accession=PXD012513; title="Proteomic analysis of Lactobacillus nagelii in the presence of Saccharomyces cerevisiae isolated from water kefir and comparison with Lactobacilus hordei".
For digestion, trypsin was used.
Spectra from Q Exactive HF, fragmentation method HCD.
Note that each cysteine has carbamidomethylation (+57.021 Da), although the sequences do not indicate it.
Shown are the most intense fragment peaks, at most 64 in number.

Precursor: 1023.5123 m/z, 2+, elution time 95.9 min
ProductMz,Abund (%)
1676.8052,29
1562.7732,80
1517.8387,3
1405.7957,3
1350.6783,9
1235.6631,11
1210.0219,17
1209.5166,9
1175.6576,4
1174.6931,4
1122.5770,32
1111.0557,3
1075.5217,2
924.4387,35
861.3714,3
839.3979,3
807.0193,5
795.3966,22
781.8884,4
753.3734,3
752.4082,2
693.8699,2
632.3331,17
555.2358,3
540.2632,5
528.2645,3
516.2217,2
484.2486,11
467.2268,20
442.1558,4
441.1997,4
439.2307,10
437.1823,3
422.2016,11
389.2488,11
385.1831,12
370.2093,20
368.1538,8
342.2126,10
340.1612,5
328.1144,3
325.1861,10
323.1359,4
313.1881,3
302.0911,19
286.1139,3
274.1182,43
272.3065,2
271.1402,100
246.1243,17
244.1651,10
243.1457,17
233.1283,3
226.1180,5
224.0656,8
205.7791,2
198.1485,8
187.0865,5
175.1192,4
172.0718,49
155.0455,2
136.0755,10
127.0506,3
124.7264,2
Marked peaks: 136.0755: immonium Y | 155.0455: b2-NH3 | 172.0718: b2 | 175.1192: y1 | 243.1457: a3 | 271.1402: b3 | 313.1881: internal-NVV | 328.1144: internal-PDD | 342.2126: a4 | 370.2093: b4 | 389.2488: y3 | 441.1997: internal-PDDI | 442.1558: internal-NPDD | 467.2268: b5-NH3 | 484.2486: b5 | 540.2632: internal-PDDIV | 632.3331: y6 | 781.8884: y14^2 | 795.3966: y7 | 924.4387: b9 | 1122.5770: b11 | 1235.6631: y11 | 1350.6783: y12 | 1562.7732: y14 | 1676.8052: y15
Assignment: GNVVNPDDIVVEYGADTLR
Conf.: 99%
Calculated monoisotopic mass: 2045.0065 Da | Error: +1.7 ppm | Protein: Leucine--tRNA ligase (leuS, A0A3Q8C9T9) | Protein's organism: Liquorilactobacillus hordei | Precursor neutral mass: 2045.010 Da | Order not fixed by the main ion series: G1-N2, P6-D7, G14-D16, T17-L18